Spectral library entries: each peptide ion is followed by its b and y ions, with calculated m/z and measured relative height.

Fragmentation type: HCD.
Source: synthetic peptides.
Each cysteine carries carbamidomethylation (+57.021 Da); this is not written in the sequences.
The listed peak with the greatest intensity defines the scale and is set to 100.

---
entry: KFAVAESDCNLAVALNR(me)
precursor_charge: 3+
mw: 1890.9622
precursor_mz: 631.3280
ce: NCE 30
mass: [189.135, 276.171, 293.687, 303.178, 347.208, 416.262, 424.711, 446.276, 487.299, 517.313, 561.748, 586.367, 618.290, 646.356, 653.808, 657.404, 733.388, 770.488, 848.415, 884.531, 1008.445, 1122.488, 1235.573, 1306.610]
y: [6, 2, 4, 7, 4, 25, 2, 16, 75, 9, 6, 97, 17, 12, 2, 100, 4, 11, 12, 5, 10, 43, 4, 7]
ann: ["y1", "b2", "y5²⁺", "y2", "b3", "y3", "b8²⁺", "b4", "y4", "b5", "b10²⁺", "y5", "b11²⁺", "b6", "b12²⁺", "y6", "b7", "y7", "b8", "y8", "b9", "b10", "b11", "b12"]

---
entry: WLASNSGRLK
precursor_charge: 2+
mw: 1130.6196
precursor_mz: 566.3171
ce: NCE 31
mass: [147.113, 300.171, 371.208, 381.217, 416.735, 560.352, 674.394, 761.426, 832.464, 872.437, 945.548]
y: [4, 23, 6, 2, 12, 6, 10, 30, 100, 1, 16]
ann: ["y1", "b2", "b3", "y7²⁺", "y8²⁺", "y5", "y6", "y7", "y8", "b8", "y9"]

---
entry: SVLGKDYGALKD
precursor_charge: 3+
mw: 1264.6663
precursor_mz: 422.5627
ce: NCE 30
mass: [134.045, 187.108, 262.140, 375.224, 446.261, 455.237, 483.748, 503.282, 540.290, 600.335, 666.346, 781.373, 909.468, 966.489]
y: [15, 68, 72, 23, 6, 21, 69, 25, 100, 5, 24, 43, 6, 26]
ann: ["y1", "b2", "y2", "y3", "y4", "y8²⁺", "y9²⁺", "y5", "y10²⁺", "b6", "y6", "y7", "y8", "y9"]

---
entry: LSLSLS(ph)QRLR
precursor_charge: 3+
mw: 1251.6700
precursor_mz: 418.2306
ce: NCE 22
mass: [175.119, 201.123, 286.685, 370.184, 401.239, 426.726, 470.242, 526.784, 570.300, 572.363, 739.361, 939.477]
y: [3, 37, 6, 2, 1, 2, 27, 77, 100, 2, 2, 1]
ann: ["y1", "b2", "y4²⁺", "y5²⁺", "b4", "y6²⁺", "y7²⁺", "y8²⁺", "y9²⁺", "y4", "y5", "y7"]

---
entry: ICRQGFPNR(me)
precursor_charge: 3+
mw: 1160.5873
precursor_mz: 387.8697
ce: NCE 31
mass: [189.135, 200.619, 274.122, 303.178, 400.230, 430.223, 444.744, 524.759, 547.299, 558.282, 615.303, 732.379, 762.372]
y: [19, 10, 1, 8, 64, 3, 10, 100, 4, 2, 14, 6, 2]
ann: ["y1", "y3²⁺", "b2", "y2", "y3", "b3", "y7²⁺", "y8²⁺", "y4", "b4", "b5", "y6", "b6"]

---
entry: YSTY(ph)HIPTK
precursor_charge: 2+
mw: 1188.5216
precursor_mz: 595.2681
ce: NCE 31
mass: [147.113, 248.160, 251.103, 345.213, 352.150, 419.697, 458.297, 470.220, 513.736, 595.180, 732.239, 838.386, 845.323, 939.434, 942.376, 1026.466, 1043.423]
y: [32, 18, 15, 100, 2, 5, 16, 39, 67, 91, 36, 14, 42, 28, 2, 25, 4]
ann: ["y1", "y2", "b2", "y3", "b3", "y6²⁺", "y4", "y7²⁺", "y8²⁺", "b4", "b5", "y6", "b6", "y7", "b7", "y8", "b8"]

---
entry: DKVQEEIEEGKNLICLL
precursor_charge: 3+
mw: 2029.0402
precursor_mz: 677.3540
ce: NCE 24
mass: [132.102, 244.129, 245.186, 343.198, 365.174, 405.217, 421.716, 471.256, 486.238, 518.301, 550.759, 600.299, 643.317, 700.339, 729.341, 756.881, 813.423, 842.425, 893.438, 930.544, 949.980, 971.468, 1059.587, 1100.511]
y: [28, 3, 41, 4, 2, 33, 3, 5, 6, 4, 6, 5, 2, 9, 11, 47, 95, 21, 100, 4, 36, 9, 3, 8]
ann: ["y1", "b2", "y2", "b3", "b6²⁺", "y3", "b7²⁺", "b4", "b8²⁺", "y4", "b9²⁺", "b5", "b11²⁺", "b12²⁺", "b6", "b13²⁺", "b14²⁺", "b7", "b15²⁺", "y8", "b16²⁺", "b8", "y9", "b9"]